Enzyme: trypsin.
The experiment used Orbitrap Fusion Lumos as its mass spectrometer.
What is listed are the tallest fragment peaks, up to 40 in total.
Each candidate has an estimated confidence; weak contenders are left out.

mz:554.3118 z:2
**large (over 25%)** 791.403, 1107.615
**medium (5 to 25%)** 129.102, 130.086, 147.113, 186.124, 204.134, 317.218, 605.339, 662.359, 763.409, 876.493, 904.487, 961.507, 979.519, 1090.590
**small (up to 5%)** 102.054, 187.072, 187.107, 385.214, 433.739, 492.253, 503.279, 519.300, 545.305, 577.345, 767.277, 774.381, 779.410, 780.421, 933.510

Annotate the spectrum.
102.054 is imm E | 129.102 is y1-H2O | 130.086 is y1-NH3 | 147.113 is y1 | 186.124 is y2-H2O | 187.072 is int GE | 187.107 is y2-NH3 | 204.134 is y2 | 317.218 is y3 | 492.253 is b4 | 503.279 is y5 | 545.305 is prec-H2O^2+ | 577.345 is a5 | 605.339 is b5 | 662.359 is b6 | 763.409 is a7 | 774.381 is b7-NH3 | 791.403 is b7 | 876.493 is a8 | 904.487 is b8 | 933.510 is y9-H2O | 961.507 is b9 | 1107.615 is prec

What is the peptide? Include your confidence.
RYTAIGELGK (99%)

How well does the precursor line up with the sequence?
Since the calculated m/z is 554.3115, the error works out to +0.6 ppm.

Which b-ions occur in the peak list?
b4, b5, b6, b7, b8 and b9.

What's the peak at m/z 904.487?
Peak m/z 904.487 -> b8: the first 8 residues (RYTAIGEL), charge 1+.